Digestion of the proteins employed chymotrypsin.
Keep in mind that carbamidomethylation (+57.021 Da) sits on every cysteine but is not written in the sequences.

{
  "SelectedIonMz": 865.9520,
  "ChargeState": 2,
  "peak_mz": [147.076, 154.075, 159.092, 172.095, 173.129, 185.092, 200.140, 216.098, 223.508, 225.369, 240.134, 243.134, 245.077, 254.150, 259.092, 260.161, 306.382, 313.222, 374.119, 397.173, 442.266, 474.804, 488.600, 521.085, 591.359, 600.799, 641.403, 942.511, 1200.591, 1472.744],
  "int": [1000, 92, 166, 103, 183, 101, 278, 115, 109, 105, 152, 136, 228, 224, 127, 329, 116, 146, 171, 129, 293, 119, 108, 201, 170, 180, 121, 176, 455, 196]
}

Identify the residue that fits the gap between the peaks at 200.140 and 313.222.
Between the peaks lies a gap of 113.082, matching leucine or isoleucine (L/I), for which the residue mass is 113.084.

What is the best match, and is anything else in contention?
AKIEKAWDEEIASIQ, probability 99%

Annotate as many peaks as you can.
y1 at 147.08, b10 at 1200.59, y2 at 260.16, b4 at 442.27, b2 at 200.14, internal DE at 245.08, b10++ at 600.80, b8 at 942.51, internal DEE at 374.12, immonium W at 159.09, b3 at 313.22, y2-NH3 at 243.13, internal EE at 259.09, b6 at 641.40

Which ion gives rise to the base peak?
m/z 147.076 is labelled y1, which refers to the last residue (Q), charge 1+.

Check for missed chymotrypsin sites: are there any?
Uncut after W7; total 1.